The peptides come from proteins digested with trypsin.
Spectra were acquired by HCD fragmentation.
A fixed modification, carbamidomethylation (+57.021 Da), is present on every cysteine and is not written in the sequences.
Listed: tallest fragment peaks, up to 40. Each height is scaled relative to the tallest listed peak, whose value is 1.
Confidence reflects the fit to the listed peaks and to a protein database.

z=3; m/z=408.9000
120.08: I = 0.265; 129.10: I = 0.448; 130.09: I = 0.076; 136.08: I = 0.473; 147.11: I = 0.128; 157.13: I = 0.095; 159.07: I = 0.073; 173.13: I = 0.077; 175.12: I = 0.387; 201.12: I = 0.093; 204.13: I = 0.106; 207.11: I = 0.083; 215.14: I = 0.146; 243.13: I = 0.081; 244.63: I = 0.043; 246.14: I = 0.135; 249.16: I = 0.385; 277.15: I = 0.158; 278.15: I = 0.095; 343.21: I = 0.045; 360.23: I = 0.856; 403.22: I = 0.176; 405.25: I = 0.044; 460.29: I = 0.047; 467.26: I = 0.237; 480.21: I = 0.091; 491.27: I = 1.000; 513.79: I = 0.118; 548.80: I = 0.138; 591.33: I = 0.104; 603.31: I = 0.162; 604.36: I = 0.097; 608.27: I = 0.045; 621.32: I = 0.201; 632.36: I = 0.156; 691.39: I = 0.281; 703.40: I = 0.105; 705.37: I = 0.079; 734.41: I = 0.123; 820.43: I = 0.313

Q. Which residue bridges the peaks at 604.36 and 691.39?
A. Subtraction gives 87.03, which matches the residue mass of serine (S) (87.03).

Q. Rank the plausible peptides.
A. KYLESLMGKR
Posterior probability: 90%

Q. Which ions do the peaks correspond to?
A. y1 (175.12) | y3 (360.23) | y4 (491.27) | y4^2 (246.14) | y5 (604.36) | y6 (691.39) | y7 (820.43) | y8^2 (467.26) | y9^2 (548.80) | b3 (405.25) | b5 (621.32) | b6 (734.41) | y3-NH3 (343.21) | b5-H2O (603.31) | prec-NH3^3 (403.22) | internal-SL-CO (173.13) | internal-SL (201.12) | internal-LE-CO (215.14) | internal-LE (243.13) | internal-YL-CO (249.16) | internal-YL (277.15) | immonium Y (136.08)